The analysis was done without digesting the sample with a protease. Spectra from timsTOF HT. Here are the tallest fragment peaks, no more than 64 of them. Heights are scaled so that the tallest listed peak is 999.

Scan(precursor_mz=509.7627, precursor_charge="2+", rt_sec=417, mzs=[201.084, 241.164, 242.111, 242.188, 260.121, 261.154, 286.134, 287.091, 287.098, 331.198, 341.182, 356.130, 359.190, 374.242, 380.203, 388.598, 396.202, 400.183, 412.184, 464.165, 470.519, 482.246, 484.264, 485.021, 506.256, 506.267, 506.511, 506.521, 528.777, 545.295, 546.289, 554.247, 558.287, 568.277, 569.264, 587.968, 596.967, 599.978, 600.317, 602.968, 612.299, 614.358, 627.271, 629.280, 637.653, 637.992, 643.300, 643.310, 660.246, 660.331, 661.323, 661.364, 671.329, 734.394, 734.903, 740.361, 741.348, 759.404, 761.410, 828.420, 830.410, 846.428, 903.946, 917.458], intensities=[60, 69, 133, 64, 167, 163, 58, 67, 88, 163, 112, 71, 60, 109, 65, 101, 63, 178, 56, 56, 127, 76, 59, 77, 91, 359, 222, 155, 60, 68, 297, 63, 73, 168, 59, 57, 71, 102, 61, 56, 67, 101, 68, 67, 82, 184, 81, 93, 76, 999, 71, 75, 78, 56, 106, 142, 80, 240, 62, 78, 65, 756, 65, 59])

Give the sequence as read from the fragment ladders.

The precursor's neutral mass is 1017.511 Da, given m/z 509.7627 and charge 2+.

y series, read from the C-terminus, starting from water plus a proton (19.018):
y2 261.154: +242.136 = a mass that would fit E + L/I, or K + N
y3 374.242: +113.088 = L/I
y5 546.289: +172.047 = a mass that would fit D + G
y6 660.331: +114.042 = N
y7 759.404: +99.073 = V
y8 846.428: +87.024 = S
y9 917.458: +71.030 = A
Gap from the last y ion to MH+: 101.06 = T

b ladder from the N-terminus, baseline proton = 1.007:
b 260.121: +259.114 = a mass that would fit C + R, or M + Q
b 359.190: +99.069 = V

Sequence with mass gaps: TASVN[172.047 Da]L[242.136 Da]. Read L as L or I.

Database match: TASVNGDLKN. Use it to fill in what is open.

- GD: calculated 172.048, observed 172.047
- KN: calculated 242.138, observed 242.136
Whole peptide: calculated 1017.509 Da, measured 1017.511.

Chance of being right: 0.99
Assignments: {"242.111": "b3-H2O", "242.188": "int LK", "260.121": "b3", "261.154": "y2", "287.098": "int NGD", "331.198": "a4", "341.182": "b4-H2O", "359.190": "b4", "374.242": "y3", "380.203": "y7^2+", "400.183": "int NGDL", "546.289": "y5", "627.271": "b7-H2O", "643.300": "y6-NH3", "660.331": "y6", "740.361": "b8-H2O", "741.348": "b8-NH3", "759.404": "y7", "828.420": "y8-H2O", "846.428": "y8", "917.458": "y9"}